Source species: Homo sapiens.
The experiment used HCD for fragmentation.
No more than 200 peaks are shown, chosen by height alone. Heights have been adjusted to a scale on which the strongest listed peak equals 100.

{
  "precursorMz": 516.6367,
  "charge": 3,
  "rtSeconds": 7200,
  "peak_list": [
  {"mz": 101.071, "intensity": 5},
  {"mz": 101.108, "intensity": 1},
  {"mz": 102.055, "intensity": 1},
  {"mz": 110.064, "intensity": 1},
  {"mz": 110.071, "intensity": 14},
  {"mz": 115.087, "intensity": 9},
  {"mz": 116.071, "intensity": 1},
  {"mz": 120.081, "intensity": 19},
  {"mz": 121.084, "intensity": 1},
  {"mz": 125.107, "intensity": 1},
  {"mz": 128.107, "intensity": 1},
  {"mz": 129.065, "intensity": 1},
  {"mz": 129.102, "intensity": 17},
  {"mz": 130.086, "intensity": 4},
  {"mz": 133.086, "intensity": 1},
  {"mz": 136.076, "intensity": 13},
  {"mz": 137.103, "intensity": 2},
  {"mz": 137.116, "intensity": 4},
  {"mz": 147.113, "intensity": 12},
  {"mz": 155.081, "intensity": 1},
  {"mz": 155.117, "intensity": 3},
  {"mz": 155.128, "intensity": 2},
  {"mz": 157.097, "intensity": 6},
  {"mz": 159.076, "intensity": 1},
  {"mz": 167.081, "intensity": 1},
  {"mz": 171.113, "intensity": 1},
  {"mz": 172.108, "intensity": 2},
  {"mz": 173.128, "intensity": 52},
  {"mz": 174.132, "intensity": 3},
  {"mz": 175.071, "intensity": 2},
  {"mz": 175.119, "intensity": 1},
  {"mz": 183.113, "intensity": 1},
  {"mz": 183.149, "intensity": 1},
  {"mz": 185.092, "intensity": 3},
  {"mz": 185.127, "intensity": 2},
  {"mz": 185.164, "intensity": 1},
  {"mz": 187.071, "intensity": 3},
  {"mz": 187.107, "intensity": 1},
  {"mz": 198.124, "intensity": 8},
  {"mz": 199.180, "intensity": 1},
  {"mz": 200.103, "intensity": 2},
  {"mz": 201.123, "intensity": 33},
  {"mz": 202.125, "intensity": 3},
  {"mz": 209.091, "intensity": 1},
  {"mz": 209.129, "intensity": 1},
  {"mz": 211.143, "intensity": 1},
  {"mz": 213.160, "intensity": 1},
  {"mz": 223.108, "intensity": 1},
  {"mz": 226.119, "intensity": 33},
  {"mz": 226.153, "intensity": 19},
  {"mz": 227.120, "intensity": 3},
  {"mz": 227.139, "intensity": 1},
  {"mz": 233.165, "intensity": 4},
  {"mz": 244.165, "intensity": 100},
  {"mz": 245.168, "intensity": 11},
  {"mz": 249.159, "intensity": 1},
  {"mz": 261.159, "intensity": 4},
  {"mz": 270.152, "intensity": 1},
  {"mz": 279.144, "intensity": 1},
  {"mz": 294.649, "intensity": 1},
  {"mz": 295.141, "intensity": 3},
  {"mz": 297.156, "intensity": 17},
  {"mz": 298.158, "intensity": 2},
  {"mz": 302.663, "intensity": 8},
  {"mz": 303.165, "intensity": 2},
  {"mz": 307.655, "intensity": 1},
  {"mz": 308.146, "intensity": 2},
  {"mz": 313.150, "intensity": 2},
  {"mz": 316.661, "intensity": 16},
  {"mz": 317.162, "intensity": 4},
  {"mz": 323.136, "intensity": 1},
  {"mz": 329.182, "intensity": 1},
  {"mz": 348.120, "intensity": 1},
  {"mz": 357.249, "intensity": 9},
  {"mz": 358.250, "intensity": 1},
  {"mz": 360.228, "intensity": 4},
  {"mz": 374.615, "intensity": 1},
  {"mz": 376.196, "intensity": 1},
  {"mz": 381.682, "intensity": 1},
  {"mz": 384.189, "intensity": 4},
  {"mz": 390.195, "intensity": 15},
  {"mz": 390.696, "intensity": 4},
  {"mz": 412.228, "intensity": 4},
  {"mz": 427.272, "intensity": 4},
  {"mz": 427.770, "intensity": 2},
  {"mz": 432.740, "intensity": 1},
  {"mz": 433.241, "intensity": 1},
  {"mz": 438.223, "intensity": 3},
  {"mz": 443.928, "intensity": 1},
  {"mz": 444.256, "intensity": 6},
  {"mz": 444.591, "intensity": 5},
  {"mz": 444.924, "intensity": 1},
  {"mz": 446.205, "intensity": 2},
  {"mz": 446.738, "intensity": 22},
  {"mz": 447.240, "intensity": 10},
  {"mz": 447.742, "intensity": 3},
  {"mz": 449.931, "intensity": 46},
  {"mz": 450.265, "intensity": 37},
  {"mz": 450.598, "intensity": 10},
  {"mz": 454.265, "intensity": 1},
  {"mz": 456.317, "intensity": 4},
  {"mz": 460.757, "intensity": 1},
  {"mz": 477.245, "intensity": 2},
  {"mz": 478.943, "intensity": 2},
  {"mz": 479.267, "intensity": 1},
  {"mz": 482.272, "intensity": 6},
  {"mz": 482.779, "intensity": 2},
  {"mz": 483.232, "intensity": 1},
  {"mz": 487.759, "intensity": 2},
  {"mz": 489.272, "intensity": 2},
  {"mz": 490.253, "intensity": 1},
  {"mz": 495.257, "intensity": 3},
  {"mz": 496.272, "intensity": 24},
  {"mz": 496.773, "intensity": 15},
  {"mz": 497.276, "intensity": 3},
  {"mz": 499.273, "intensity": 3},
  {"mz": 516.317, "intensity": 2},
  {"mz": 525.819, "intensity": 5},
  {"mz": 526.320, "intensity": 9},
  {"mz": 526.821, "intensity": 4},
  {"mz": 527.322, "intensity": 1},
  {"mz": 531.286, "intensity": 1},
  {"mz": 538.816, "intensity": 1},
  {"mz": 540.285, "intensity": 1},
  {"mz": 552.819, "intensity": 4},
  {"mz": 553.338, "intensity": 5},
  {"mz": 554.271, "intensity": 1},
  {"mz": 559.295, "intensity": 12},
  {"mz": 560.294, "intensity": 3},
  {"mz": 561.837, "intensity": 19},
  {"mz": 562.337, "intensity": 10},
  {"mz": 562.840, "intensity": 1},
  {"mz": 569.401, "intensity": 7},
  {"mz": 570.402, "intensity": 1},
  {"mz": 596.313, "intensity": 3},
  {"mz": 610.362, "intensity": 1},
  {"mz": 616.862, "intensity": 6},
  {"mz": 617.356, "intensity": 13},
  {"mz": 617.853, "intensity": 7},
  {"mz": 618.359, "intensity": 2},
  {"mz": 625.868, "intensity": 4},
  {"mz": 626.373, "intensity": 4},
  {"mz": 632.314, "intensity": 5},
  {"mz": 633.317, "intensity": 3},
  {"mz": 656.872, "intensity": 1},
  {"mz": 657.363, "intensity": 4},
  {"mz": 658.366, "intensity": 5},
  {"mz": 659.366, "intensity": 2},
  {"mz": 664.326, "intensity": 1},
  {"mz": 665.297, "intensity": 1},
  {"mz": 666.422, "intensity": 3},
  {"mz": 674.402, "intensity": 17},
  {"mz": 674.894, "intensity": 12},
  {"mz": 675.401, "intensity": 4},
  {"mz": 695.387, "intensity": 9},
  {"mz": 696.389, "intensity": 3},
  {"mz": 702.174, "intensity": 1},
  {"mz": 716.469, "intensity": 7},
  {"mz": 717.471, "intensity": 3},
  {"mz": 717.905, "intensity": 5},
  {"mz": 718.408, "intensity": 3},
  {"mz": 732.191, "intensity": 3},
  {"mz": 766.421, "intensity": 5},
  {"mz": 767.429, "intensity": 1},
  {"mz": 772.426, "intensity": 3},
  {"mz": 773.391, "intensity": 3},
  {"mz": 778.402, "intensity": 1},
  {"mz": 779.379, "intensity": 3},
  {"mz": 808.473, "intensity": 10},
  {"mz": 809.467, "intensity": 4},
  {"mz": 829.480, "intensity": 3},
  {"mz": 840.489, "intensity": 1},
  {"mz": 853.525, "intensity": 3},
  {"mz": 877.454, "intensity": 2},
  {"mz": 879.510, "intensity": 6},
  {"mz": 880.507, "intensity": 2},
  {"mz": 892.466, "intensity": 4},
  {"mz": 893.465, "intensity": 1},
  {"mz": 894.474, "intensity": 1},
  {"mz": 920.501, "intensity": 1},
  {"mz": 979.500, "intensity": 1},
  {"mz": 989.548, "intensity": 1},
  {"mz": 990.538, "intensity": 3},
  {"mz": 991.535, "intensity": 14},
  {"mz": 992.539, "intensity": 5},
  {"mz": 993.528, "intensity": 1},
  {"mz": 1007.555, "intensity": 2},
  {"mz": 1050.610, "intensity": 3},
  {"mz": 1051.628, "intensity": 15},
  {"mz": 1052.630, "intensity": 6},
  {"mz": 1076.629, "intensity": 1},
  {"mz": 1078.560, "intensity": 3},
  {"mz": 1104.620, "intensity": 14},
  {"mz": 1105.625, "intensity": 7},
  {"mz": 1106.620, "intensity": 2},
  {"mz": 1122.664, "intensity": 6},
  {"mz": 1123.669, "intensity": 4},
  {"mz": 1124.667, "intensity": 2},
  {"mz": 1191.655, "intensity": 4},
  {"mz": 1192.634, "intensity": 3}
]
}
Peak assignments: 147.113 is y1 | 244.165 is y2 | 357.249 is y3 | 456.317 is y4 | 569.401 is y5 | 716.469 is y6 | 853.525 is y7 | 427.272 is y7^2 | 1051.628 is y9 | 526.320 is y9^2 | 1122.664 is y10 | 561.837 is y10^2 | 625.868 is y11^2 | 449.931 is y12^3 | 717.905 is y13^2 | 478.943 is y13^3 | 201.123 is b2 | 979.500 is b9 | 490.253 is b9^2 | 1191.655 is b11 | 129.102 is y1-H2O | 130.086 is y1-NH3 | 226.153 is y2-H2O | 227.139 is y2-NH3 | 616.862 is y11-H2O^2 | 617.356 is y11-NH3^2 | 183.113 is b2-H2O | 479.267 is b5-H2O | 173.128 is a2 | 157.097 is internal SP-CO | 167.081 is internal SP-H2O | 172.108 is internal QA-CO | 183.149 is internal IP-CO | 185.092 is internal SP | 185.164 is internal LV-CO | 198.124 is internal PQ-CO | 200.103 is internal QA | 211.143 is internal IP | 213.160 is internal LV | 226.119 is internal PQ | 233.165 is internal FL-CO | 261.159 is internal FL | 295.141 is internal SPQ-H2O | 297.156 is internal PQA | 313.150 is internal SPQ | 360.228 is internal FLV | 384.189 is internal SPQA | 483.232 is internal PTHF | 495.257 is internal PQAPT | 632.314 is internal PQAPTH | 695.387 is internal PTHFLV | 101.071 is imm(Q) | 101.108 is imm(K) | 110.071 is imm(H) | 120.081 is imm(F) | 121.084 is imm(F) isotope | 174.132 is a2 isotope | 202.125 is b2 isotope | 227.120 is internal PQ isotope | 245.168 is y2 isotope | 298.158 is internal PQA isotope | 358.250 is y3 isotope | 427.770 is y7^2 isotope | 450.265 is y12^3 isotope | 450.598 is y12^3 2nd isotope | 526.821 is y9^2 isotope | 527.322 is y9^2 2nd isotope | 562.337 is y10^2 isotope | 562.840 is y10^2 2nd isotope | 570.402 is y5 isotope | 617.853 is y11-NH3^2 isotope | 618.359 is y11-NH3^2 2nd isotope | 626.373 is y11^2 isotope | 633.317 is internal PQAPTH isotope | 696.389 is internal PTHFLV isotope | 717.471 is y6 isotope | 718.408 is y13^2 isotope | 1052.630 is y9 isotope | 1123.669 is y10 isotope | 1124.667 is y10 2nd isotope
ID: ISPQAPTHFLVIPK
Confidence in the match: near certain
Competing matches: none found
Formula: C74H118N18O18
Precursor error: +0.7 ppm
Matched intensity: 61%
Protein: Adenosine 5'-monophosphoramidase HINT1 (HINT1, P49773)
Protein positions: 44-57
Taxon: Homo sapiens
Measured neutral mass: 1546.888 Da
Residues the ladder does not order: P6-T7